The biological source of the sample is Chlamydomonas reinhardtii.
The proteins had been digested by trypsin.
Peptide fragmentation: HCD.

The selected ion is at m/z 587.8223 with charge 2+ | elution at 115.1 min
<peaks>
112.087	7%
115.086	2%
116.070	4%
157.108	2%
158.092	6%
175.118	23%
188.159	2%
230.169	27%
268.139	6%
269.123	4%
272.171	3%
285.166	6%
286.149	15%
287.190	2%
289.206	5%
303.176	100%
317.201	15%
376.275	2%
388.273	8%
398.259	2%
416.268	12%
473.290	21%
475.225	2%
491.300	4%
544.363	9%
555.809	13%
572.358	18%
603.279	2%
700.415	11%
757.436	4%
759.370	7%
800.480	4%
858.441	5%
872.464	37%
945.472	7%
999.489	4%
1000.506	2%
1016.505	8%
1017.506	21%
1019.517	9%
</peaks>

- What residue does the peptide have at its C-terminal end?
  Residue: arginine (R).

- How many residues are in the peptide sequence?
  It contains 9 residues.

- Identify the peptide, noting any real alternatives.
  #1 [+229.1629]-SVGVQGDQR, probability 99%

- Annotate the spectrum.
  immonium R-NH3 = 112.087, y1-H2O+ = 157.108, y1-NH3+ = 158.092, y1+ = 175.118, whole tag = 230.169, y2-H2O+ = 285.166, y2-NH3+ = 286.149, a1+ = 289.206, y2+ = 303.176, b1+ = 317.201, a2+ = 388.273, b2-H2O+ = 398.259, b2+ = 416.268, b3+ = 473.290, y4+ = 475.225, a4+ = 544.363, b4+ = 572.358, y5+ = 603.279, b5+ = 700.415, b6+ = 757.436, y7+ = 759.370, y8+ = 858.441, b7+ = 872.464

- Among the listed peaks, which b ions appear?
  b1, b2, b3, b4, b5, b6 and b7.

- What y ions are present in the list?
  y1, y2, y4, y5, y7 and y8.

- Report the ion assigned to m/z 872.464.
  For m/z 872.464, the assignment is b7+: the first 7 residues (SVGVQGD), charge 1+.

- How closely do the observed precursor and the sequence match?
  The computed m/z is 587.8225; the error is therefore -0.4 ppm.